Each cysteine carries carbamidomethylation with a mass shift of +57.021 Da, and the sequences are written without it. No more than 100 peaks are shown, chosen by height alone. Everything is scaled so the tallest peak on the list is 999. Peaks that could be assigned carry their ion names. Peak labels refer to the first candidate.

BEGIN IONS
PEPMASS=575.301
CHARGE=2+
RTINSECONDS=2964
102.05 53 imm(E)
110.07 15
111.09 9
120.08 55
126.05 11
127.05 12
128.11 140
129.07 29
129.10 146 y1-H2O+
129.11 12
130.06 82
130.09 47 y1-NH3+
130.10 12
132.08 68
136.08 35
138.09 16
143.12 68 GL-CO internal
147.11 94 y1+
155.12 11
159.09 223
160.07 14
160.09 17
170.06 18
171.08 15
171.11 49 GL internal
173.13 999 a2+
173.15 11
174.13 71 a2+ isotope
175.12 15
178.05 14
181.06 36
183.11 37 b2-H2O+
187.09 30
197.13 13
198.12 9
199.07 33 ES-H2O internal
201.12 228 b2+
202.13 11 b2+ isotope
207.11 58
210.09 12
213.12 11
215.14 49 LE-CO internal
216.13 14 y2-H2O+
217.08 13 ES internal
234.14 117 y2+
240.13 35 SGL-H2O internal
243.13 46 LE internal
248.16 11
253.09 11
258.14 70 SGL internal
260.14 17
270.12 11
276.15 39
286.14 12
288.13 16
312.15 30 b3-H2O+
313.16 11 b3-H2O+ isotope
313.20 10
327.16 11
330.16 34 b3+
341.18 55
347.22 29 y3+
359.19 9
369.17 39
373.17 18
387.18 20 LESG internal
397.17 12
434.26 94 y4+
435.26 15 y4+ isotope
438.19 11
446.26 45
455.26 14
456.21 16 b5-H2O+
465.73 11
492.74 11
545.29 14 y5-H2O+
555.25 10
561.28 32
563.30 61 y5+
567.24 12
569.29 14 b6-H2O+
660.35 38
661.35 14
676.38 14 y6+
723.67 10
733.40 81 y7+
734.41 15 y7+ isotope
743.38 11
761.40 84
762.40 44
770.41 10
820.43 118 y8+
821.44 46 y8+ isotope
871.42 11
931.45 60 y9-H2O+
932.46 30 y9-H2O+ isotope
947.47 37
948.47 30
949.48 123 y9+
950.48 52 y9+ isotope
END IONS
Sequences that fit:
  SLESGLESLSK - secure
Modified residues: none | Formula: C48H84N12O20 | Monoisotopic mass: 1148.5925 Da | Explained intensity: 64% | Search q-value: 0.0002 | Neutral mass: 1148.587 Da

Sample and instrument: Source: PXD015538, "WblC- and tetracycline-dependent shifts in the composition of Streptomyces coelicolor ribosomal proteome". Origin (species): Streptomyces coelicolor A3(2). The study tests whether the antibiotic-responsive transcription factor WblC (WhiB7) changes the protein composition of ribosomes during tetracycline stress in Streptomyces coelicolor. 70S ribosome fractions from untreated wild type, tetracycline-treated wild type and tetracycline-treated ΔwblC cells were compared by label-free quantitative proteomics. YEME cultures treated with 0.25 µg/ml tetracycline for 2 h; 70S ribosomes purified by sucrose gradient, urea denatured, reduced, alkylated, trypsin digested, C18 cleaned; nanoLC C18 100 min gradient, Q Exactive HCD, label-free quantification in MaxQuant. Conditions of this sample: strain: A3(2); material: 70S ribosome fraction; genotype: wild type; treatment: untreated. Enzymatic digestion was performed using trypsin. Note that the data were acquired on Q Exactive with HCD fragmentation.